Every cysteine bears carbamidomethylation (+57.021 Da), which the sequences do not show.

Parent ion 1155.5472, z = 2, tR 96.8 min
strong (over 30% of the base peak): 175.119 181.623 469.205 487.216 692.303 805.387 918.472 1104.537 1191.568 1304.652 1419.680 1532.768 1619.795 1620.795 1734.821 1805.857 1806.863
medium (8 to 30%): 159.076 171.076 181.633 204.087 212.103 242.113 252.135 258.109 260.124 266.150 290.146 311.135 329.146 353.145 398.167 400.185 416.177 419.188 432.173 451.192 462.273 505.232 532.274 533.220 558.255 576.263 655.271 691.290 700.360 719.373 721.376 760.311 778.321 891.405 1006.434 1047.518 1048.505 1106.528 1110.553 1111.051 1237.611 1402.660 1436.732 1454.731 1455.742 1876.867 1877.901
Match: SATSSAADSLDLSGELLCLEDR
Posterior probability: 0.99
Could also be: none found
Calculated monoisotopic mass: 2309.0693 Da | Error: +4.6 ppm | Matched intensity: 71% | Observed mass: 2309.080 Da
Fragment matches: y1 +R 175.119, y2 +D 290.146, y3 +E 419.188, y4 +L 532.274, y5 +C 692.303, y6 +L 805.387, y7 +L 918.472, y8 +E 1047.518, y9 +G 1104.537, y10 +S 1191.568, y11 +L 1304.652, y12 +D 1419.680, y13 +L 1532.768, y14 +S 1619.795, y15 +D 1734.821, y16 +A 1805.857, b2 +SA 159.076, b3 +T 260.124, b7 576.263, b8 +D 691.290, b9 +S 778.321, b10 +L 891.405, b11 +D 1006.434, y12-NH3 1402.660, b3-H2O 242.113, b4-H2O 329.146, b5-H2O 416.177, b6-H2O 487.216, b7-H2O 558.255, b9-H2O 760.311, int. AAD 258.109, y14 M+1 1620.795, y16 M+1 1806.863

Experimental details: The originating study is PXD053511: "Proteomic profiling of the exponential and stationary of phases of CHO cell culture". The sample was sourced from Cricetulus griseus. Conditions of this sample: strain: CHO-K1GS (non-antibody producing); material: cell pellet; medium: CD FortiCHO with 4 mM L-glutamine; treatment: cycloheximide before harvest; dose: 100 µg/ml for 5 min; time: 96 h (exponential phase). Digestion: trypsin. MS/MS on Orbitrap Eclipse, fragmentation by HCD.